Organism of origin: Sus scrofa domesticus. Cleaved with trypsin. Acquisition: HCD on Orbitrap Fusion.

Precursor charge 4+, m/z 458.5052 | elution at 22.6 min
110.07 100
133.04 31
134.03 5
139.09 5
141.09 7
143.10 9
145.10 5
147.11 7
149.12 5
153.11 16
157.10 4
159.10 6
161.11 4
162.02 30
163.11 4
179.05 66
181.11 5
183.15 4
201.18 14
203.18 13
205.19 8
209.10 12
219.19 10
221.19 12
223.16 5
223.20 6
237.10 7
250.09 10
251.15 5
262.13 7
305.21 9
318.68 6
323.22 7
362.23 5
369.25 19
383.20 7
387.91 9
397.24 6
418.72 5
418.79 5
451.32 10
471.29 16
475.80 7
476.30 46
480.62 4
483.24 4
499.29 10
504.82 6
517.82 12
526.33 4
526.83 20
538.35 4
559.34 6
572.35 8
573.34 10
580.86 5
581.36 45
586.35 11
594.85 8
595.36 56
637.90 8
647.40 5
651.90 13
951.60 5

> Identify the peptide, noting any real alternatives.
[+304.2054]-K[+304.2054]VDTHIHAAAC[+57.0215], probability 99%

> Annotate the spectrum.
| m/z | ion |
|---|---|
| 110.07 | Imm-H |
| 133.04 | Imm-C(cam) |
| 179.05 | y1+ |
| 181.11 | int. HA-CO |
| 209.10 | int. HA |
| 250.09 | y2+ |
| 305.21 | tag ion |
| 369.25 | b1++ |
| 397.24 | b5+++ |
| 418.79 | b2++ |
| 476.30 | b3++ |
| 480.62 | b7+++ |
| 517.82 | b4-H2O++ |
| 526.83 | b4++ |
| 586.35 | b5-H2O++ |
| 595.36 | b5++ |
| 651.90 | b6++ |
| 951.60 | b3+ |

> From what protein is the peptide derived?
AMP deaminase (AMPD3, A0A8D0W0J9), residues 322 to 332; it is shared, with other genes numbering 18.

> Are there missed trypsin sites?
1, on the C-terminal side of K1.

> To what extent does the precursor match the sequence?
The theoretical m/z is 458.5081, which gives an error of -6.3 ppm.